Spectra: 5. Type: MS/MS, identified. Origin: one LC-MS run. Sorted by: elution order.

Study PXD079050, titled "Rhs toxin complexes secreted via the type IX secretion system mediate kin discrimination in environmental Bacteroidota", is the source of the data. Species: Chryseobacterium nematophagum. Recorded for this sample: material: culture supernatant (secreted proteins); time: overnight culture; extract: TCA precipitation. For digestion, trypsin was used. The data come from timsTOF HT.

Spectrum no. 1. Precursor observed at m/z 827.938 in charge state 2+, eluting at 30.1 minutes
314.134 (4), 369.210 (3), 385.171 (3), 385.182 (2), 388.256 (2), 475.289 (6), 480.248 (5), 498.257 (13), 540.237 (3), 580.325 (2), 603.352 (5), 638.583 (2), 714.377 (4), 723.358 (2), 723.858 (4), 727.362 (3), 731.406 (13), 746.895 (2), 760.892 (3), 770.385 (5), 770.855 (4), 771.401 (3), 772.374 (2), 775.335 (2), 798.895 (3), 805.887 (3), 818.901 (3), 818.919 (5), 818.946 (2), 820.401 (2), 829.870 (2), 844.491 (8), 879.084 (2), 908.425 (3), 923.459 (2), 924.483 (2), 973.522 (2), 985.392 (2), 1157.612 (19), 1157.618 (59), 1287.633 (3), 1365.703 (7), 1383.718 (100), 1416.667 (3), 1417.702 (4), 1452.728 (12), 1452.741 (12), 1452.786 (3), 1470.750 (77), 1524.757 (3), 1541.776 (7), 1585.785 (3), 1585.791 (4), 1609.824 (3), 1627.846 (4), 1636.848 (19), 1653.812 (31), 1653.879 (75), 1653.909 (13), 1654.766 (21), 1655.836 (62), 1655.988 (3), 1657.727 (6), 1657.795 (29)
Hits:
* IASPEPSEIQQSQIK 99%
Mods: none
Fragment matches: {"388.26": "y3", "475.29": "y4", "603.35": "y5", "731.41": "y6", "844.49": "y7", "1157.62": "y10", "1383.72": "y12", "1470.75": "y13", "1541.78": "y14", "771.40": "y14++", "369.21": "b4", "498.26": "b5", "714.38": "y6-NH3", "1365.70": "y12-H2O", "1452.73": "y13-H2O", "727.36": "y13-NH3++", "1524.76": "y14-NH3", "480.25": "b5-H2O", "314.13": "SPE internal", "385.17": "ASPE internal"}

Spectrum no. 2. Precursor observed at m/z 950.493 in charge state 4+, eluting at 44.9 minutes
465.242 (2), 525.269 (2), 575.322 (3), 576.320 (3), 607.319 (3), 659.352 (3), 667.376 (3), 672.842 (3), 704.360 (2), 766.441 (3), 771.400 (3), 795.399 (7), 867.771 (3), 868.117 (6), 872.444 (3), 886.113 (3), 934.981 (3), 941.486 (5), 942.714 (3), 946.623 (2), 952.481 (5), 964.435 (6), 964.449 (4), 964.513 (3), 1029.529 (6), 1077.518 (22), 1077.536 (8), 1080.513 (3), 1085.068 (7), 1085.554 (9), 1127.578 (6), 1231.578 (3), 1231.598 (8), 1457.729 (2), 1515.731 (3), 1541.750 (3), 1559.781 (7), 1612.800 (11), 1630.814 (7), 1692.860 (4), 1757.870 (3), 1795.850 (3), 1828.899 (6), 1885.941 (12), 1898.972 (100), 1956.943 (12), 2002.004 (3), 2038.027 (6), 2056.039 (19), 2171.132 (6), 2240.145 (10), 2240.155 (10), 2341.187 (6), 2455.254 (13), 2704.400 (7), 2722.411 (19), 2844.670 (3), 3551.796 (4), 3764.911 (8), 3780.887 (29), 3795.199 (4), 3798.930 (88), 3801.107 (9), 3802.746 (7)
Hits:
* TFDSDREILPGINTALVAGHTPGHTAYFLENGKEK 90%
Mods: none | Protein's organism: Chryseobacterium nematophagum
Fragment matches: {"575.32": "y5", "704.36": "y6", "964.51": "y8", "1127.58": "y9", "1828.90": "y16", "1885.94": "y17", "1956.94": "y18", "2056.04": "y19", "1085.07": "y20++", "2240.15": "y21", "2341.19": "y22", "2455.25": "y23", "2722.41": "y26", "964.44": "b8", "1077.52": "b9", "1231.60": "b11", "672.84": "b12++", "1559.78": "b14", "1630.81": "b15", "872.44": "b16++", "867.77": "b25+++", "1612.80": "b30++", "2038.03": "y19-H2O", "2704.40": "y26-H2O", "1541.75": "b14-H2O", "3798.93": "p"}

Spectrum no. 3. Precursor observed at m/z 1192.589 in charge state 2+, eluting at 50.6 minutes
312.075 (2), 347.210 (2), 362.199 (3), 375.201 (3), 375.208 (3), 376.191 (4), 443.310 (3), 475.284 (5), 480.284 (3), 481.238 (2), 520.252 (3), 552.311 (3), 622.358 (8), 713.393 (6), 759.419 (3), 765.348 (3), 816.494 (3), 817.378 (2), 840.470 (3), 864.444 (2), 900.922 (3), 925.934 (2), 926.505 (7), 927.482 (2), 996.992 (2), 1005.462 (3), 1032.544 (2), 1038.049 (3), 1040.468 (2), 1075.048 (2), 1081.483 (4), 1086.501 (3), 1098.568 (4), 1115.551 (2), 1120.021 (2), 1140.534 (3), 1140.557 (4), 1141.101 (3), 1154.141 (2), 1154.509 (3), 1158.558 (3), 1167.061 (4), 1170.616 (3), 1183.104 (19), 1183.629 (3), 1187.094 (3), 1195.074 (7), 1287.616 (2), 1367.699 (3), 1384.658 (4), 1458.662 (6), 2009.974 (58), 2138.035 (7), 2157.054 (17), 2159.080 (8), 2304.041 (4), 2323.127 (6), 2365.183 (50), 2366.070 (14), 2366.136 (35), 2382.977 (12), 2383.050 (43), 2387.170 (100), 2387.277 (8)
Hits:
* NIFPLQNVGDYYNSHFINTK 90%
Mods: none
Fragment matches: {"362.20": "y3", "475.28": "y4", "622.36": "y5", "759.42": "y6", "1458.66": "y12", "2009.97": "y17", "2157.05": "y18", "375.20": "b3", "713.39": "b6", "926.51": "b8", "1098.57": "b10", "996.99": "y17-NH3++", "347.21": "a3", "552.31": "PLQNV internal"}

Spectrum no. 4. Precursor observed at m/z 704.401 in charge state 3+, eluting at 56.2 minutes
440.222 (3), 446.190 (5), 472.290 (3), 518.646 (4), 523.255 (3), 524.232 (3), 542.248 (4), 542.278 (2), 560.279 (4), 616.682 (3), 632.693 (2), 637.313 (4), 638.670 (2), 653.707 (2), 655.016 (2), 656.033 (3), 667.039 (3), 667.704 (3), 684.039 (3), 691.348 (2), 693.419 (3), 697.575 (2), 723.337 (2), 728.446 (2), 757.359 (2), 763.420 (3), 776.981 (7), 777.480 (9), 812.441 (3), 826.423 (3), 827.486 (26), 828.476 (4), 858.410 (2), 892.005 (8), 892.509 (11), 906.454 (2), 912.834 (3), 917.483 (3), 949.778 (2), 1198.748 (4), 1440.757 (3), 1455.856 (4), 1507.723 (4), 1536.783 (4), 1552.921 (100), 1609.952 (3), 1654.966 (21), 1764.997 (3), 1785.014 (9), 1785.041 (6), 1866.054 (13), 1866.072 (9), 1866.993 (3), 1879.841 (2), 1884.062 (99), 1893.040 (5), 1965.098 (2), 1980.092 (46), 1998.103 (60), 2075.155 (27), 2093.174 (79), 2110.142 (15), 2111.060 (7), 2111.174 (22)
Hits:
* INTETPAWAVDRLSILALK 90%
Mods: none | Protein's organism: Chryseobacterium nematophagum
Fragment matches: {"1198.75": "y11", "1455.86": "y13", "728.45": "y13++", "1552.92": "y14", "827.49": "y15++", "892.01": "y16++", "1884.06": "y17", "1998.10": "y18", "1965.10": "b18", "1765.00": "y16-H2O", "1866.05": "y17-H2O", "1980.09": "y18-H2O", "542.25": "b5-NH3", "1536.78": "b14-H2O", "917.48": "b17-H2O++", "2111.17": "p", "446.19": "NTET internal", "892.51": "y16++ iso1"}

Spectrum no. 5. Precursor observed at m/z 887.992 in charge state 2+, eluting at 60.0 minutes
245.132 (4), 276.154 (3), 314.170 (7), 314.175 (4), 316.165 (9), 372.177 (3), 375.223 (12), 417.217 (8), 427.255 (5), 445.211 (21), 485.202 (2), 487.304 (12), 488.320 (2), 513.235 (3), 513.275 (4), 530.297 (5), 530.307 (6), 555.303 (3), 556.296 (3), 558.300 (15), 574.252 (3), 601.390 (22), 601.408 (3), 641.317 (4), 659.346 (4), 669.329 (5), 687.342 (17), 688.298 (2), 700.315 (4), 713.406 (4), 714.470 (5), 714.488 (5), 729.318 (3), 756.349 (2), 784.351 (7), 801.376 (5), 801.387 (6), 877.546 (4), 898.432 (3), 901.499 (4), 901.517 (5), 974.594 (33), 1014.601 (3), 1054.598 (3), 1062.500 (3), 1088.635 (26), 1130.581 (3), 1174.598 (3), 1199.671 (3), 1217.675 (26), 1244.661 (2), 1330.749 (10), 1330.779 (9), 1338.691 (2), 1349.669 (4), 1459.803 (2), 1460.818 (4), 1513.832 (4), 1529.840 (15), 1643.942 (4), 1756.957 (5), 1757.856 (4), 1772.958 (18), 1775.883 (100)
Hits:
* MLAELENPYILLVEK 99%
Mods: none | Protein's organism: Chryseobacterium nematophagum
Fragment matches: {"276.15": "y2", "375.22": "y3", "601.39": "y5", "714.47": "y6", "877.55": "y7", "974.59": "y8", "1088.64": "y9", "1217.68": "y10", "1330.75": "y11", "1459.80": "y12", "1643.94": "y14", "245.13": "b2", "316.17": "b3", "445.21": "b4", "558.30": "b5", "687.34": "b6", "801.38": "b7", "898.43": "b8", "1174.60": "b10", "1199.67": "y10-H2O", "1513.83": "y13-NH3", "669.33": "b6-H2O", "784.35": "b7-NH3", "417.22": "a4", "530.30": "a5", "659.35": "a6", "314.17": "LAE internal", "372.18": "ELE internal", "427.26": "LAEL internal", "1460.82": "y12 iso1"}